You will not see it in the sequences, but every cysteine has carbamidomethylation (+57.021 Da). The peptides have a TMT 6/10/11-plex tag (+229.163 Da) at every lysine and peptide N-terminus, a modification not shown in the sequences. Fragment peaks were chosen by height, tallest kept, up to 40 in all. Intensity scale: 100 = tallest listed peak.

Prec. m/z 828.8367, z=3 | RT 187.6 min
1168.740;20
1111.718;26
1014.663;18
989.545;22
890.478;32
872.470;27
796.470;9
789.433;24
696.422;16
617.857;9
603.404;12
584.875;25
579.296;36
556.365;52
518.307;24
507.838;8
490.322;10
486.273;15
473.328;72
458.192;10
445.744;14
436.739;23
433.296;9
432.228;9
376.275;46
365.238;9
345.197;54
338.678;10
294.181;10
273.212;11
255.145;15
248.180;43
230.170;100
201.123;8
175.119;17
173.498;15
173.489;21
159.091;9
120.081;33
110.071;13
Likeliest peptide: N[+0.9840]SFPITVITLGPPSKPK (0.99)
Modifications: deamidation on N1; Precursor error: -3.6 ppm; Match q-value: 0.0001; Neutral mass: 2483.488 Da; Stretches of unproven order: P4-I5, I8-L10, P13-K15
Peak identities: 120.081 is imm. F | 201.123 is int(TV) | 230.170 is whole tag | 345.197 is b1 | 376.275 is y1 | 432.228 is b2 | 473.328 is y2 | 507.838 is y5++ | 556.365 is y6++ | 579.296 is b3 | 584.875 is y7++ | 789.433 is b5 | 872.470 is b6-H2O | 890.478 is b6 | 989.545 is b7 | 1014.663 is y5 | 1111.718 is y6 | 1168.740 is y7

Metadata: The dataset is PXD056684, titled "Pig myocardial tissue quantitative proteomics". Sample species: Sus scrofa domesticus. The sample: strain: Large White; material: myocardial tissue. Digestion: trypsin. Fragmentation by HCD; spectra measured on Orbitrap Fusion.